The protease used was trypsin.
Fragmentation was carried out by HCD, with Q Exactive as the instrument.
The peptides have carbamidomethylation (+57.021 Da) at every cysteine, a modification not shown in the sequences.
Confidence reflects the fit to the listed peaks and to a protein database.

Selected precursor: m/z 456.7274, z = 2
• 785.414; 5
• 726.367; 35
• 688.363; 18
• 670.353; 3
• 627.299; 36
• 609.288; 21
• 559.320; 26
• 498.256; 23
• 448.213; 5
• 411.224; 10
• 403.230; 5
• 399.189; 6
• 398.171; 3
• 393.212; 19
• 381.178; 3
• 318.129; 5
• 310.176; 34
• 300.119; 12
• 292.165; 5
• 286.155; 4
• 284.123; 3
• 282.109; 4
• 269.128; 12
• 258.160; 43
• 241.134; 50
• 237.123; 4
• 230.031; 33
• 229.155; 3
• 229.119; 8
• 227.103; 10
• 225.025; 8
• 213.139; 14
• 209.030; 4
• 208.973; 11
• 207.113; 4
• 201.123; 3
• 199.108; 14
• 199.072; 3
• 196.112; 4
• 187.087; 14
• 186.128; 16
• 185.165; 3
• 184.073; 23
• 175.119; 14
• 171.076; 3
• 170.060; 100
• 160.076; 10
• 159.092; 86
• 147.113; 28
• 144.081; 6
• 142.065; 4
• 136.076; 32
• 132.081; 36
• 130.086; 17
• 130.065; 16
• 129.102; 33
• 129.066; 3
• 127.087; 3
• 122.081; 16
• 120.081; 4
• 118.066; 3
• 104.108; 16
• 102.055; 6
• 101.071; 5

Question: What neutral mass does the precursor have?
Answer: The value is 911.440 Da, the product of (m/z − 1.00728) and 2.

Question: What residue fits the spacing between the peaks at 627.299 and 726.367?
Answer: The match is valine (V): gap 99.068, residue mass 99.068.

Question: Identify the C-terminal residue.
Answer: Residue: lysine (K).

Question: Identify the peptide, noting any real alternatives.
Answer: WVESTYK
ID confidence: 0.99
Other candidates: none close

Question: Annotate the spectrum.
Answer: 102.055 = immonium E; 129.102 = y1-H2O+; 130.086 = y1-NH3+; 136.076 = immonium Y; 147.113 = y1+; 159.092 = immonium W; 258.160 = a2+; 286.155 = b2+; 292.165 = y2-H2O+; 300.119 = internal EST-H2O; 310.176 = y2+; 318.129 = internal EST; 393.212 = y3-H2O+; 411.224 = y3+; 448.213 = prec-NH3++; 498.256 = y4+; 609.288 = y5-H2O+; 627.299 = y5+; 726.367 = y6+

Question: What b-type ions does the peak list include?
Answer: b2.

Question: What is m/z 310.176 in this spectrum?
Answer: That's y2+ at m/z 310.176, in other words the last 2 residues (YK), charge 1+.

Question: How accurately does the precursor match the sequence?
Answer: Using the theoretical m/z of 456.7267, one obtains an error of +1.5 ppm.